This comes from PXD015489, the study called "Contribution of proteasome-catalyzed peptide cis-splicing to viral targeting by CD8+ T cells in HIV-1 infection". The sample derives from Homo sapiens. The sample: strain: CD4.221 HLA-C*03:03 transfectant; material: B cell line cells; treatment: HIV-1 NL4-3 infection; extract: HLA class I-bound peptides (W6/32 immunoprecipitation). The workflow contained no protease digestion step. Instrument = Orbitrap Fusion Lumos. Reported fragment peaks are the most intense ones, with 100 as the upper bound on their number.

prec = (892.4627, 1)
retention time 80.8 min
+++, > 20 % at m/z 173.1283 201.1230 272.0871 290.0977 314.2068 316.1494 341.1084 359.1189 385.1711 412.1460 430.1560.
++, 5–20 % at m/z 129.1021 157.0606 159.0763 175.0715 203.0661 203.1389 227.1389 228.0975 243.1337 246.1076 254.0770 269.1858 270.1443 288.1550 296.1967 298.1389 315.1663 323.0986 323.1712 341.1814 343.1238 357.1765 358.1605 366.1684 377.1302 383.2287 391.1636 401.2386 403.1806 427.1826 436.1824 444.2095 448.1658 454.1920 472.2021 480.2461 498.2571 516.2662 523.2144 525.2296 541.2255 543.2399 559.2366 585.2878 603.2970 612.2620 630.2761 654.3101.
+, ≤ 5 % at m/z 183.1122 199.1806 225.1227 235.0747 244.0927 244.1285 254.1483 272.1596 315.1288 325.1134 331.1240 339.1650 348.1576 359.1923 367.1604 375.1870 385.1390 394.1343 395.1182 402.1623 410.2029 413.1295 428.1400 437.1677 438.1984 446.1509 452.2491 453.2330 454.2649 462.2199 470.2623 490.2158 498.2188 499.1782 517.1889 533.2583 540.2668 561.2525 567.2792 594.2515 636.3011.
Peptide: SIISDSSAL
Posterior probability: 0.50
Not ruled out: SLSDLSLTG, 0.45
Peak annotations (best match):
a(2) 173.1283
b(2) 201.1230
y(2) 203.1389
int(SSA-H2O) 228.0975
int(SSA) 246.1076
int(SDS-H2O) 272.0871
y(3)-H2O 272.1596
int(SDS) 290.0977
int(ISD-H2O) 298.1389
b(3) 314.2068
int(ISD) 316.1494
y(4)-H2O 359.1923
int(SDSS) 377.1302
b(4)-H2O 383.2287
b(4) 401.2386
int(ISDS) 403.1806
b(5)-H2O 498.2571
b(5) 516.2662
y(6)-H2O 561.2525
b(6)-H2O 585.2878
b(6) 603.2970